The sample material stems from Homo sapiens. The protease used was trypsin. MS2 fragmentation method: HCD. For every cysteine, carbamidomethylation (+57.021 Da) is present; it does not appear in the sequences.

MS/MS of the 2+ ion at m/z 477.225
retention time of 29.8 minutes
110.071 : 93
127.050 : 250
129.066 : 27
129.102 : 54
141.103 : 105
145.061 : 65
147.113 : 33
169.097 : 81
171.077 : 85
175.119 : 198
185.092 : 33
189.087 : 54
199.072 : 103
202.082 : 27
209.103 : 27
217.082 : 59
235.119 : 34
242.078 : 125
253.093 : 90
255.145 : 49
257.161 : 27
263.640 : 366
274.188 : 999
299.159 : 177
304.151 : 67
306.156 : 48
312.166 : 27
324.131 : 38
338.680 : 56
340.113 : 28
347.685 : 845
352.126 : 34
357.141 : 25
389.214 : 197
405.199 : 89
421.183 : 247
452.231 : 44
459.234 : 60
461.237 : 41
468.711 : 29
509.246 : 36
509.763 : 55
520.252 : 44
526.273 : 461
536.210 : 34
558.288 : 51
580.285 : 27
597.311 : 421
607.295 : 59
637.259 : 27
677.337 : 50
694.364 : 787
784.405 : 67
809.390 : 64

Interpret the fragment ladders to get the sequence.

The precursor's neutral mass is 952.435 Da, given m/z 477.225 and charge 2+.

We read the y series from the C-terminus, starting from water plus a proton (19.018):
y1 175.119: +156.101 = R
y2 274.188: +99.069 = V
y3 389.214: +115.026 = D
y4 526.273: +137.059 = H
y5 597.311: +71.038 = A
y6 694.364: +97.053 = P
y7 809.390: +115.026 = D
Subtracting the last y ion from MH+: 144.05 = a mass that would fit G + S

b ladder from the N-terminus, baseline proton = 1.007:
b(n) 145.061: +144.054 = a mass that would fit G + S
b(n) 357.141: +212.080 = a mass that would fit D + P

Putting the steps together: {144.054}DPAHDVR. This is not a full sequence.

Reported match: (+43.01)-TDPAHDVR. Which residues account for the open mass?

The gap of 144.054 is (+43.01)-T, calculated 144.053.
The whole peptide comes to 952.436 Da, against 952.435 measured.

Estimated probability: 99%
Ion assignments:
110.071  Imm-H
141.103  int. PA-CO
145.061  b1
169.097  int. PA
175.119  y1
209.103  int. AH
242.078  b2-H2O
253.093  int. HD
257.161  y2-NH3
263.640  y4++
274.188  y2
299.159  y5++
306.156  int. PAH
324.131  int. AHD
338.680  y6-H2O++
347.685  y6++
357.141  b3
389.214  y3
405.199  y7++
421.183  int. DPAH
468.711  precursor-NH3++
509.246  y4-NH3
520.252  int. PAHDV
526.273  y4
580.285  y5-NH3
597.311  y5
677.337  y6-NH3
694.364  y6
809.390  y7